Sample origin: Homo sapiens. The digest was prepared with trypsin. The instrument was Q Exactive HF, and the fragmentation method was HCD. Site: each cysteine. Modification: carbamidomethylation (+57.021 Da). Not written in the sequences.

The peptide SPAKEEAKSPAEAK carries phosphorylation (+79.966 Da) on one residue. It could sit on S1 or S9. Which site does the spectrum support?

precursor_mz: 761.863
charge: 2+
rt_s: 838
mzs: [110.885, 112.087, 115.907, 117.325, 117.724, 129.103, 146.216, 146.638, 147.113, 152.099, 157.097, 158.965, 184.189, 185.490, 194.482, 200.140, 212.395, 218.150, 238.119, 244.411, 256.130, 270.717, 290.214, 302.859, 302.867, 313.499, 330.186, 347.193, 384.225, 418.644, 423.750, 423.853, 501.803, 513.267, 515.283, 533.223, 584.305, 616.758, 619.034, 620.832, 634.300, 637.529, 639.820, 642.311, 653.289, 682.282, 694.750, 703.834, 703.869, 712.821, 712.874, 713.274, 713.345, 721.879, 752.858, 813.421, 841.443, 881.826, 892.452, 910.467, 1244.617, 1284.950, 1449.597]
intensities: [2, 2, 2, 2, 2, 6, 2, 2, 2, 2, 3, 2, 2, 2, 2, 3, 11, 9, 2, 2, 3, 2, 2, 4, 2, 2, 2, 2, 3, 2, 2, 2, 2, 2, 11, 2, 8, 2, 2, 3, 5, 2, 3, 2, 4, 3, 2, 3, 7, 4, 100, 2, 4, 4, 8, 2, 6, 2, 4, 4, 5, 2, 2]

The modification must be on S9, not on S1, to fit y11++ at 634.300, b7 at 713.345 and b8 at 841.443. The modification is assigned to S9: SPAKEEAKS[+79.9663]PAEAK.

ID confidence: 0.99
Assignments: 147.113 -> y1; 218.150 -> y2; 347.193 -> y3; 515.283 -> y5; 682.282 -> y6; 634.300 -> y11++; 256.130 -> b3; 384.225 -> b4; 513.267 -> b5; 642.311 -> b6; 713.345 -> b7; 841.443 -> b8; 653.289 -> b12++; 129.103 -> y1-H2O; 200.140 -> y2-H2O; 584.305 -> y6-H3PO4; 620.832 -> y12-H3PO4++; 238.119 -> b3-H2O; 910.467 -> b9-H3PO4; 639.820 -> b13-H3PO4++; 157.097 -> a2; 712.874 -> p-H3PO4++; 752.858 -> p-H2O++